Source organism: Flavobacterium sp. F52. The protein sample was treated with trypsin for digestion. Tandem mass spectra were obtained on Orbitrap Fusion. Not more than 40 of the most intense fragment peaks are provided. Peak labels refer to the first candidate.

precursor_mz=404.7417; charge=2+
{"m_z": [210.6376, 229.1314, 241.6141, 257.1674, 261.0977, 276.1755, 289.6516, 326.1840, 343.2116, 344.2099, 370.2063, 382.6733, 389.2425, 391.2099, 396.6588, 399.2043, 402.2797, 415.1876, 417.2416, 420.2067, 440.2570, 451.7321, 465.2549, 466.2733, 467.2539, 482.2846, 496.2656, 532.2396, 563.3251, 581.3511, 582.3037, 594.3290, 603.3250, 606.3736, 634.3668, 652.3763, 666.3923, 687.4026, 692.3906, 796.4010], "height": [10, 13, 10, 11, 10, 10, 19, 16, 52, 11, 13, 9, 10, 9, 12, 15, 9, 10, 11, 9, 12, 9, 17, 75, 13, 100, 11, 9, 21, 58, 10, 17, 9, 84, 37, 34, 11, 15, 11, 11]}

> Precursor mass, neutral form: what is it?
807.469 Da, obtained as 2 × (m/z − 1.00728).

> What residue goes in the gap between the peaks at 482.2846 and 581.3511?
gap=99.0665; residue=valine (V); residue mass=99.0684

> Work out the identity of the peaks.
y4 482.28
y5 581.35
b6 634.37
y4-NH3 465.25
a6 606.37

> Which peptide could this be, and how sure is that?
NIVGIHR
Confidence: very likely, 90%

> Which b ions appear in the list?
b6.

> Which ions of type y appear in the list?
y4 and y5.

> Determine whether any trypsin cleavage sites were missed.
It has none.

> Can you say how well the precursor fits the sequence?
The m/z calculates to 404.7430, so the error is -3.3 ppm.